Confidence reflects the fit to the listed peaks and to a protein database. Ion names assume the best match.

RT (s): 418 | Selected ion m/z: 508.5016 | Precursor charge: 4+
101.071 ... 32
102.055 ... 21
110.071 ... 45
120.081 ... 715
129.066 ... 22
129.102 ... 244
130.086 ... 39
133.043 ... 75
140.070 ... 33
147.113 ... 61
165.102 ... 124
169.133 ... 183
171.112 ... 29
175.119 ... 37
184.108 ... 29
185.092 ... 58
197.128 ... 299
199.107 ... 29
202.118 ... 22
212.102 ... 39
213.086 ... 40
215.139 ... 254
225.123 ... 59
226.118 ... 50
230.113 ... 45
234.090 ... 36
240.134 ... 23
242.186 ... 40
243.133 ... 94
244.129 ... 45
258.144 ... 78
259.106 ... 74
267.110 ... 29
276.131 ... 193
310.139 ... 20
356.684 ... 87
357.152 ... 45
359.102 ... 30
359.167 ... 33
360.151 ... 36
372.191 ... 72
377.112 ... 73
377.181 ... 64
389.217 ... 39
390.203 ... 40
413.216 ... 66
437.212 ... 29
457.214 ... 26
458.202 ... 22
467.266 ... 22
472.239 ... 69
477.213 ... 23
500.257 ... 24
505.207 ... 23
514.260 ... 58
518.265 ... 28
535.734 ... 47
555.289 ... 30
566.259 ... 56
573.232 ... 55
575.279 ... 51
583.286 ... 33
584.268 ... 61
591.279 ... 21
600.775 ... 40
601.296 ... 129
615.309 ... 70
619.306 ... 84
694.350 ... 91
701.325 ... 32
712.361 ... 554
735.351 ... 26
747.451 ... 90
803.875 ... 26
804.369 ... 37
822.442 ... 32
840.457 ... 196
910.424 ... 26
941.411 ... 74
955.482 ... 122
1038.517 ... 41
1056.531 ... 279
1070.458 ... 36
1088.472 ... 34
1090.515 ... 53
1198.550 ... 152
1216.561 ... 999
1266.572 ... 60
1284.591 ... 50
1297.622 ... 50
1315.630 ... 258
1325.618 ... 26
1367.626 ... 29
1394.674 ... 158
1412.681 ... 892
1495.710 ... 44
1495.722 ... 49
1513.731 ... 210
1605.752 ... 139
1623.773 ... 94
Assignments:
* 147.113 = y1
* 413.216 = y3
* 514.260 = y4
* 615.309 = y5
* 712.361 = y6
* 356.684 = y6++
* 840.457 = y7
* 955.482 = y8
* 1056.531 = y9
* 1216.561 = y10
* 1315.630 = y11
* 1412.681 = y12
* 1513.731 = y13
* 243.133 = b2
* 390.203 = b3
* 518.265 = b4
* 619.306 = b5
* 129.102 = y1-H2O
* 130.086 = y1-NH3
* 258.144 = y2-H2O
* 694.350 = y6-H2O
* 822.442 = y7-H2O
* 1038.517 = y9-H2O
* 1198.550 = y10-H2O
* 1297.622 = y11-H2O
* 1394.674 = y12-H2O
* 1495.722 = y13-H2O
* 1623.773 = y14-H2O
* 225.123 = b2-H2O
* 372.191 = b3-H2O
* 601.296 = b5-H2O
* 102.055 = a1
* 215.139 = a2
* 169.133 = int PV-CO
* 171.112 = int TP-CO
* 197.128 = int PV
* 199.107 = int TP
* 202.118 = int QT-CO
* 212.102 = int QT-H2O
* 230.113 = int QT
* 244.129 = int DK
* 267.110 = int HE
* 359.102 = int C(+57.02)TD-H2O
* 377.112 = int C(+57.02)TD
* 377.181 = int FQT
* 389.217 = int LFQ
* 437.212 = int PTTH
* 505.207 = int C(+57.02)TDK
* 566.259 = int PTTHE
* 573.232 = int PVC(+57.02)TD
* 701.325 = int PVC(+57.02)TDK
* 101.071 = Q immonium
* 110.071 = H immonium
* 120.081 = F immonium
* 133.043 = C(cam) immonium
Proposed peptide: ELFQTPVC(+57.02)TDKPTTHEK
Assignment confidence: almost certain
Molecular formula: C88H139N23O30S
Calculated monoisotopic mass: 2029.9779 Da
Share of listed intensity explained: 78%
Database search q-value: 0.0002
Measured neutral mass: 2029.977 Da
Order taken from the database: E1-L2, H15-E16

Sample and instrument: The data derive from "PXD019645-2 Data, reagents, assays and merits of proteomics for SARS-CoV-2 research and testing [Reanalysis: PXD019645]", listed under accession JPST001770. Peptides were produced with trypsin as the protease. The mass spectrometer was Orbitrap Fusion Lumos.